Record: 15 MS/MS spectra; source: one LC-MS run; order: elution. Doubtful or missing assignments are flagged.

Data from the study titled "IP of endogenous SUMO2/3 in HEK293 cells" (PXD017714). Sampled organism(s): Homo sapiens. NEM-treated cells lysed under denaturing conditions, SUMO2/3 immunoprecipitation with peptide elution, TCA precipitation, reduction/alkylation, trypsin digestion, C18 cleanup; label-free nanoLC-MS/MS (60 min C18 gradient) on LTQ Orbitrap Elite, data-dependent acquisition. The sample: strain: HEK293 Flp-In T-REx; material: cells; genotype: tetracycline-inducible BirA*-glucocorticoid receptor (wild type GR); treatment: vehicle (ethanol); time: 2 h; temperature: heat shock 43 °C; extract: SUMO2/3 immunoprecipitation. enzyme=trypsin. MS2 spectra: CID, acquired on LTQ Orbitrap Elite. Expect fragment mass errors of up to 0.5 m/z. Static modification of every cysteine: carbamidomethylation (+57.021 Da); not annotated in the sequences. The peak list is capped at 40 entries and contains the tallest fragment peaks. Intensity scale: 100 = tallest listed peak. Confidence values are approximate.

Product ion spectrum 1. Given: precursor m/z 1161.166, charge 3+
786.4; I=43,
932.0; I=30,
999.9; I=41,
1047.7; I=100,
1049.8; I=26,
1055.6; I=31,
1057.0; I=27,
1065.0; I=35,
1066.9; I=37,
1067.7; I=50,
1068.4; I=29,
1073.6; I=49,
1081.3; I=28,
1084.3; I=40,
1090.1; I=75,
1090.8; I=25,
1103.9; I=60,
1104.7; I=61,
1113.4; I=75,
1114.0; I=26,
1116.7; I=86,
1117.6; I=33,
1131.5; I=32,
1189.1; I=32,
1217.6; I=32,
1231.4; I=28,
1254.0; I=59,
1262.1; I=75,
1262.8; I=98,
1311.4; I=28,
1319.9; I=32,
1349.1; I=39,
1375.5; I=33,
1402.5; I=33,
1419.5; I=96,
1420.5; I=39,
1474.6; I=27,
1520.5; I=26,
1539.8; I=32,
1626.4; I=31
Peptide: TLNGGSDAQDGNQPQHNGESNEDSKDNHEASTK (confidence 0.90)
Labelled peaks:
786.4 → y7
1116.7 → y10
1231.4 → y11
1474.6 → y13
999.9 → y18++
1262.1 → y23++
1319.9 → y24++
1419.5 → y26++
1520.5 → y28++
1090.1 → y31+++
1049.8 → b30+++
1117.6 → y10 iso1

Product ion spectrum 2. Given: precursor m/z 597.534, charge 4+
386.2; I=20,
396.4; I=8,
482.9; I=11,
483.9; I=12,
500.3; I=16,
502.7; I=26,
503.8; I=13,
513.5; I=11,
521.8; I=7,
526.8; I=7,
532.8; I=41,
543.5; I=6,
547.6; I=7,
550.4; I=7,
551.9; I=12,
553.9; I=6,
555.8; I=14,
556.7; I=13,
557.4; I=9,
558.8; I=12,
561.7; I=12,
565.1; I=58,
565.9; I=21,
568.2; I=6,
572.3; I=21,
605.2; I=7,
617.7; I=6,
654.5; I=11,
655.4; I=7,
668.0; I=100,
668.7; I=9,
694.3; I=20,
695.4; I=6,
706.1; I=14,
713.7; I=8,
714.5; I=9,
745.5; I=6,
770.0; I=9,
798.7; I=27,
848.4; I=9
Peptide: AASAAAASAAAASAASGSPGPGEGSAGGEK (confidence 0.60)
Labelled peaks:
605.2 → y7
521.8 → y12++
565.1 → y13++

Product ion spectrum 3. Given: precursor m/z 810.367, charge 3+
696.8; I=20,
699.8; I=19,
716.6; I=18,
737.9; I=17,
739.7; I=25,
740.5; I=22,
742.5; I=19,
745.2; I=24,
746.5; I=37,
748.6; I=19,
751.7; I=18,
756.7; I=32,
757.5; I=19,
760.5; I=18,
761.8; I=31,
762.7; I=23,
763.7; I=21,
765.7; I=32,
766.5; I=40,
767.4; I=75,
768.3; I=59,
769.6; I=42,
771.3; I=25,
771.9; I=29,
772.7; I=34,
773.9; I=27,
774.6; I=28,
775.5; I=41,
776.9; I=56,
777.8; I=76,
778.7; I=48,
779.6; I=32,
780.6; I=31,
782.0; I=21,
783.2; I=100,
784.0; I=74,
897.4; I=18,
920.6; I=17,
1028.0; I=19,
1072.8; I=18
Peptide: ERPSGSSLHTHGSTGTAEGGNM[+15.9949]SR (confidence 0.60)
Labelled peaks:
766.5 → y7
739.7 → y15++
1072.8 → y22++
746.5 → b15++

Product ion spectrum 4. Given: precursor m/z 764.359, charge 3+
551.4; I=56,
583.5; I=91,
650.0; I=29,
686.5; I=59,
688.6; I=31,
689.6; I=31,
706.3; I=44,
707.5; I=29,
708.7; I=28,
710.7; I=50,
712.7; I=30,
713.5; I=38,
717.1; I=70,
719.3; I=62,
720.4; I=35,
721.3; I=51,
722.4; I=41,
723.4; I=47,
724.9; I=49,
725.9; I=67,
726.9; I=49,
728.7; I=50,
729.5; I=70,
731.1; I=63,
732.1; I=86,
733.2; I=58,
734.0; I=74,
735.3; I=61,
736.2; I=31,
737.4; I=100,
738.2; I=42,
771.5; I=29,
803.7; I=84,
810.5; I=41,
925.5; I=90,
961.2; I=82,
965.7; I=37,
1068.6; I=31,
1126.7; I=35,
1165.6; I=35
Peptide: SSSSAEHPGASKPPISSSSM[+15.9949]TSR (confidence 0.90)
Labelled peaks:
771.5 → y7
1068.6 → y10
1165.6 → y11
583.5 → y11++
803.7 → y16++

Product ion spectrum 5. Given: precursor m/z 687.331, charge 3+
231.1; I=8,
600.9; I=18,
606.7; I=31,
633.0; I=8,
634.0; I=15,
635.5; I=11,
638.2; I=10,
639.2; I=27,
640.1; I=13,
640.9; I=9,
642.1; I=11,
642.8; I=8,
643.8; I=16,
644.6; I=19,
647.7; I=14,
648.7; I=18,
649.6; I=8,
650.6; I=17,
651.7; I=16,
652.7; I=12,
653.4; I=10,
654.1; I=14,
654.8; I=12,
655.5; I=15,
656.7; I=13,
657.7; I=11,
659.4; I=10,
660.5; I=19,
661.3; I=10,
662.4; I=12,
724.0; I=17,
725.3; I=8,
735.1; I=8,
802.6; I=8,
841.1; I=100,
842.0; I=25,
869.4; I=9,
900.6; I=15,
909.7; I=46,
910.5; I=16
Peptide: NKHPDEDAVEAEGHEVKR (confidence 0.60)
Labelled peaks:
725.3 → y6
735.1 → y13++
841.1 → y15++
909.7 → y16++
606.7 → y16+++
659.4 → b12-H2O++

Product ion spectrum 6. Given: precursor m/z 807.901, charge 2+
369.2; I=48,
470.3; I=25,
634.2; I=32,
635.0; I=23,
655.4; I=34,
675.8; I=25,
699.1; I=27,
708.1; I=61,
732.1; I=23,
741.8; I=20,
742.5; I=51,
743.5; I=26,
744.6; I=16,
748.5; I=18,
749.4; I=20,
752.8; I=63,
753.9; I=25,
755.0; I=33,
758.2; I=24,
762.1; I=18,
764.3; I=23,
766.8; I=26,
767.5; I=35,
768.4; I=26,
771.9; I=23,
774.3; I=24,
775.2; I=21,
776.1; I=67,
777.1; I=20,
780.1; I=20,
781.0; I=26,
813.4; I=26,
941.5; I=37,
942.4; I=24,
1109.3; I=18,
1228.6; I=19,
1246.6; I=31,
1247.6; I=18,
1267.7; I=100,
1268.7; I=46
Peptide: LSM[+15.9949]PTQQASGQTPPR (confidence 0.99)
Labelled peaks:
369.2 → y3
470.3 → y4
655.4 → y6
742.5 → y7
813.4 → y8
941.5 → y9
1267.7 → y12
634.2 → y12++
708.1 → y13++
1246.6 → b12
699.1 → y13-H2O++
1228.6 → b12-H2O
743.5 → y7 iso1
942.4 → y9 iso1
1247.6 → b12 iso1
1268.7 → y12 iso1

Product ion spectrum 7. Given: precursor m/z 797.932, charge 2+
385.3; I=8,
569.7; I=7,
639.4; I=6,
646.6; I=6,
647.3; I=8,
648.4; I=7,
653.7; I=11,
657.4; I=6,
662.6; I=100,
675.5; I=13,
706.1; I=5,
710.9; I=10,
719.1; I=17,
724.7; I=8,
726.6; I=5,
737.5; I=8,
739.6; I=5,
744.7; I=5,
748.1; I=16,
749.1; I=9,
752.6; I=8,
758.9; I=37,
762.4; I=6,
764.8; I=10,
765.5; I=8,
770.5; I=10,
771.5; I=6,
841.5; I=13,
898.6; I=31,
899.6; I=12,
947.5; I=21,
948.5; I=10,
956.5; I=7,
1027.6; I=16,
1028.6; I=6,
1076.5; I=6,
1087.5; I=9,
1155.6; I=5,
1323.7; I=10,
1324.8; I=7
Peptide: GTLPAQEGPSGSKPLR (confidence 0.99)
Labelled peaks:
385.3 → y3
657.4 → y6
841.5 → y8
898.6 → y9
1027.6 → y10
1155.6 → y11
1323.7 → y13
662.6 → y13++
719.1 → y14++
710.9 → b15++
639.4 → y6-H2O
899.6 → y9 iso1
1028.6 → y10 iso1
1324.8 → y13 iso1

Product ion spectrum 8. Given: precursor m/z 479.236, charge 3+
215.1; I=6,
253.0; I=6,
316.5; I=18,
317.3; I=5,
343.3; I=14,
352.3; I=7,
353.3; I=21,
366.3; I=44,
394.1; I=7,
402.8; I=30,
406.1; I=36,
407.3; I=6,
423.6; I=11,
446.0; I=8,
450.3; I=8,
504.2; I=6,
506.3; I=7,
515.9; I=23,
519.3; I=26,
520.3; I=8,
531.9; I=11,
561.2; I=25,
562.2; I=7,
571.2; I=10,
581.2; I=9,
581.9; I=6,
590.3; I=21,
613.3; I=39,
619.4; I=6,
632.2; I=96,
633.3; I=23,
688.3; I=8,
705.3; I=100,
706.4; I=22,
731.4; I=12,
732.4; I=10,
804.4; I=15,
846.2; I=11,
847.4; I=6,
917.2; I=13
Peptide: M[+15.9949]AVQDAVDALMQK (confidence 0.99)
Labelled peaks:
406.1 → y3
519.3 → y4
590.3 → y5
705.3 → y6
353.3 → y6++
804.4 → y7
402.8 → y7++
561.2 → b5
632.2 → b6
316.5 → b6++
731.4 → b7
366.3 → b7++
846.2 → b8
423.6 → b8++
917.2 → b9
515.9 → b10++
581.2 → b11++
688.3 → y6-NH3
450.3 → b9-H2O++
407.3 → y3 iso1
520.3 → y4 iso1
562.2 → b5 iso1
633.3 → b6 iso1
706.4 → y6 iso1
847.4 → b8 iso1

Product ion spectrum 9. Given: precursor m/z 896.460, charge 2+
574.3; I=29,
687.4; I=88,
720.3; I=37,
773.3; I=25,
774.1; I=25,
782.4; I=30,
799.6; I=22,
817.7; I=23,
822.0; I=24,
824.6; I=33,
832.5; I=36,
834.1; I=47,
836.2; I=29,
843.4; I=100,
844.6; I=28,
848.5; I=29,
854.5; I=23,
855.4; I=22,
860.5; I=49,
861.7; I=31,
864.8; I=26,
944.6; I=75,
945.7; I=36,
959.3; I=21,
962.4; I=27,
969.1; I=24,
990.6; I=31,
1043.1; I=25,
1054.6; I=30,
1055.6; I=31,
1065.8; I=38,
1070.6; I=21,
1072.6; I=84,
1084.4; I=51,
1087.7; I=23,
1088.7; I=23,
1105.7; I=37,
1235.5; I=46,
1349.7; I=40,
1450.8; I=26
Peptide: DLLTNYQTGVLENSPK (confidence 0.99)
Labelled peaks:
574.3 → y5
687.4 → y6
843.4 → y8
944.6 → y9
1072.6 → y10
1235.5 → y11
1349.7 → y12
1450.8 → y13
782.4 → y14++
720.3 → b6
848.5 → b7
1105.7 → b10
1087.7 → b10-H2O
844.6 → y8 iso1
945.7 → y9 iso1

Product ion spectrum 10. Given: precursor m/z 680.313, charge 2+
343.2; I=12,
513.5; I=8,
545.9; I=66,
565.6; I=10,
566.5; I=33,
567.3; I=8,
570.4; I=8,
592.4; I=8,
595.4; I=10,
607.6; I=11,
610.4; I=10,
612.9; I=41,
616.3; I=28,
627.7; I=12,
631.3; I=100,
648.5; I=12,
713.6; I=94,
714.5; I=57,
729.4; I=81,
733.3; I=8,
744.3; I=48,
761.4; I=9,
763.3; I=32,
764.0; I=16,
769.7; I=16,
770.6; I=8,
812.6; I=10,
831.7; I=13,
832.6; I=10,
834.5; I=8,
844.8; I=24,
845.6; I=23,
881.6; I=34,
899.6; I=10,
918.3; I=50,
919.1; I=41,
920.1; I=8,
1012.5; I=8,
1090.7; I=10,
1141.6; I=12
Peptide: DLEEELPGEELS (confidence 0.90)
Labelled peaks:
631.3 → y6
744.3 → y7
616.3 → b5
729.4 → b6
1012.5 → b9
1141.6 → b10

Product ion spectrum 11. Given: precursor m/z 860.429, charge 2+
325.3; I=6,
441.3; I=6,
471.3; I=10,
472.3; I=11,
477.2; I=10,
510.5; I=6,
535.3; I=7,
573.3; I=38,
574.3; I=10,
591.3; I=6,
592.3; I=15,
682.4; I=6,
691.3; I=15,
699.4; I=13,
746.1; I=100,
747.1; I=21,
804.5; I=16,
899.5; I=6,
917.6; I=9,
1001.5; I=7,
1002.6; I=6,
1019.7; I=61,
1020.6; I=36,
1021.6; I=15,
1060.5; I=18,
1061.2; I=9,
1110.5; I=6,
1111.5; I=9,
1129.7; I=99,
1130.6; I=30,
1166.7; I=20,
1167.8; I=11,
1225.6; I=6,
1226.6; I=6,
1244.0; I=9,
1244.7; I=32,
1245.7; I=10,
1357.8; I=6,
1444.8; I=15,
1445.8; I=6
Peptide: QFSIDPDLLVDSENK (confidence 0.99)
Labelled peaks:
477.2 → y4
592.3 → y5
691.3 → y6
804.5 → y7
917.6 → y8
1129.7 → y10
1244.7 → y11
1357.8 → y12
1444.8 → y13
591.3 → b5
573.3 → b5-H2O
1110.5 → b10-H2O
1225.6 → b11-H2O
1111.5 → y10-H2O or b10-NH3
1130.6 → y10 iso1
1245.7 → y11 iso1
1445.8 → y13 iso1

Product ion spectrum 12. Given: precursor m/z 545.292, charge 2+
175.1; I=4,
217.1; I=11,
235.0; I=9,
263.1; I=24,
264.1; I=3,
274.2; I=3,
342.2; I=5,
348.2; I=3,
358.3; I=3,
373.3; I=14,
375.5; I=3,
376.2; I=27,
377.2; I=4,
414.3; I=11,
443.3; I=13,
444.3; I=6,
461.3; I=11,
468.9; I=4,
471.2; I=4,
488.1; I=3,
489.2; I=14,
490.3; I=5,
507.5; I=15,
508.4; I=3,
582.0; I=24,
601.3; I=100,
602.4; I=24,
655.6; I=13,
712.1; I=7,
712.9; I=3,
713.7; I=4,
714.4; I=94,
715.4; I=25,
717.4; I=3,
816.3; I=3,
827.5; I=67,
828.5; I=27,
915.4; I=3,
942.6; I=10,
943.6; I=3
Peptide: LCTLLQADR (confidence 0.95)
Labelled peaks:
175.1 → y1
489.2 → y4
816.3 → y7
274.2 → b2
488.1 → b4
601.3 → b5
915.4 → b8
490.3 → y4 iso1

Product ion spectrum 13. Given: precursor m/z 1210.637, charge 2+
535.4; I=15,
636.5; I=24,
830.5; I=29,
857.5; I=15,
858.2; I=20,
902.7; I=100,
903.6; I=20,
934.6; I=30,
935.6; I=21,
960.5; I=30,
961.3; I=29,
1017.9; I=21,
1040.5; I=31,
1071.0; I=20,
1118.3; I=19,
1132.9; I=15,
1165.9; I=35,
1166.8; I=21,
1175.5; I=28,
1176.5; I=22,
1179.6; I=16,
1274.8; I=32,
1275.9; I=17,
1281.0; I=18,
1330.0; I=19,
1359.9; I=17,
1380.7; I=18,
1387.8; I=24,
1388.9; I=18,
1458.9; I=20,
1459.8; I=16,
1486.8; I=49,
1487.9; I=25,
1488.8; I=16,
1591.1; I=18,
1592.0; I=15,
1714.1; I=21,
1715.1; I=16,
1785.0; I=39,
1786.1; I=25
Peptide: GVTEDDGRPIYALVNLATTSISK (confidence 0.99)
Labelled peaks:
535.4 → y5
636.5 → y6
934.6 → y9
1591.1 → y15
902.7 → y17++
960.5 → y18++
1017.9 → y19++
1132.9 → y21++
830.5 → b8
1040.5 → b10
1274.8 → b12
1387.8 → b13
1486.8 → b14
1714.1 → b16
857.5 → b16++
1785.0 → b17
1458.9 → a14
935.6 → y9 iso1
1275.9 → b12 iso1
1388.9 → b13 iso1
1487.9 → b14 iso1
1592.0 → y15 iso1
1715.1 → b16 iso1

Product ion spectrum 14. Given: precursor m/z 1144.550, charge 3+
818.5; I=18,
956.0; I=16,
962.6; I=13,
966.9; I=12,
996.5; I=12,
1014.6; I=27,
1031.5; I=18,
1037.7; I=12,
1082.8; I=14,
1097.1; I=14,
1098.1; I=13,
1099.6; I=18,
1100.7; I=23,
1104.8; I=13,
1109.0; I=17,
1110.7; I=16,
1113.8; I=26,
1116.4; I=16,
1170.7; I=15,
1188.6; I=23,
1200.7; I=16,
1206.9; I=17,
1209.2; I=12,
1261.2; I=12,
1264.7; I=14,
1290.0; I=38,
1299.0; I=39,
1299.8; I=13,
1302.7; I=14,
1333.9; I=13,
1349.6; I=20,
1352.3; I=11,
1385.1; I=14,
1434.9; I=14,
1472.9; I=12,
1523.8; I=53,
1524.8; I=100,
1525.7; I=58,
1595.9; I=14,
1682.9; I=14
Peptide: VGGFGFVATPSPAPGVNESPMMTWGEVENTPLR (confidence 0.90)
Labelled peaks:
1014.6 → y9
1200.7 → y10
1206.9 → y22++
1299.0 → y24++
1349.6 → y25++
1385.1 → y26++
1188.6 → b13
1116.4 → b23++
1302.7 → b26++
1352.3 → b27++
1523.8 → b30++
1113.8 → y20-H2O++
818.5 → b9-H2O
1099.6 → b12-H2O
1170.7 → b13-H2O
996.5 → y17++ or y9-H2O

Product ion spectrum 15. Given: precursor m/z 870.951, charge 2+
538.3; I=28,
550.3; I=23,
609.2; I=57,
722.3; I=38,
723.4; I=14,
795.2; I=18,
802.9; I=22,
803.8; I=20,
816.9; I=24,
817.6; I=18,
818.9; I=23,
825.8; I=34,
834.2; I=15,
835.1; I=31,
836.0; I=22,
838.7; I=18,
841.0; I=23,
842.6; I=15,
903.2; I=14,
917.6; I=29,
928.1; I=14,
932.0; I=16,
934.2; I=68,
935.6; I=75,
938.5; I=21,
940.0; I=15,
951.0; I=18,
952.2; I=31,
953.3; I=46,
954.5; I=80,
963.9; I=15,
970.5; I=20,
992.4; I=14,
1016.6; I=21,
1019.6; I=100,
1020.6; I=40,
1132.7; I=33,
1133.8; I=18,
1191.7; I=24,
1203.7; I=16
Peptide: [-17.0265]-QTDPLALCPLVDLFR (confidence 0.90)
Labelled peaks:
550.3 → y4
1019.6 → y8
1132.7 → y9
1203.7 → y10
538.3 → b5
609.2 → b6
722.3 → b7
1191.7 → b11
723.4 → b7 iso1
1020.6 → y8 iso1
1133.8 → y9 iso1